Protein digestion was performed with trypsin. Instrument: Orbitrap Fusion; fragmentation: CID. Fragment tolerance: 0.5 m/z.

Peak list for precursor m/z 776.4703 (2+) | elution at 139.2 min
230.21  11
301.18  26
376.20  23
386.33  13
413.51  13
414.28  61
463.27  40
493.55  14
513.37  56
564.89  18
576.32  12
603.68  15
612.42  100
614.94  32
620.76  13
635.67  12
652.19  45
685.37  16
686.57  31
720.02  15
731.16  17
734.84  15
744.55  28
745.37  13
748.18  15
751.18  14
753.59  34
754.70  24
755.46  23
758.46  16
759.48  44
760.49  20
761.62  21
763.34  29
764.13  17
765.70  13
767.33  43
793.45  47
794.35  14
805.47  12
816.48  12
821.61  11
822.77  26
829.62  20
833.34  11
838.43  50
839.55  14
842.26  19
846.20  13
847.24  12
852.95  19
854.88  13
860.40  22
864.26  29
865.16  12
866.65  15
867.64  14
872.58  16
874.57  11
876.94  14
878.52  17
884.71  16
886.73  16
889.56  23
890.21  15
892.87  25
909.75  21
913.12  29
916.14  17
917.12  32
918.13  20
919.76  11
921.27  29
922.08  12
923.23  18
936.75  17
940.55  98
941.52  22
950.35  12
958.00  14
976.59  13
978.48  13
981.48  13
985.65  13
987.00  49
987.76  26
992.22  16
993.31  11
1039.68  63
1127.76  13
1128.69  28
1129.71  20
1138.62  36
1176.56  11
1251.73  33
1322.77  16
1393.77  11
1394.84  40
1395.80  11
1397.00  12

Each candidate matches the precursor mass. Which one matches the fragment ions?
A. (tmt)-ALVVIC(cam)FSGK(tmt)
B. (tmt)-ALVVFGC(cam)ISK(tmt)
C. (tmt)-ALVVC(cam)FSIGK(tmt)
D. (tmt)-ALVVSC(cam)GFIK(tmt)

It's B: (tmt)-ALVVFGC(cam)ISK(tmt).

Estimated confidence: almost certain, 99%
What each peak is: b_1 (301.18), y_1 (376.20), a_2 (386.33), b_2 (414.28), y_2 (463.27), b_3 (513.37), y_3 (576.32), b_4 (612.42), b_5 (759.48), b_5 M+1 (760.49), precursor-H2O(2+) (767.33), y_5 (793.45), y_5 M+1 (794.35), b_6 (816.48), y_6 (940.55), y_6 M+1 (941.52), b_7 (976.59), y_7 (1039.68), y_8 (1138.62), y_9 (1251.73)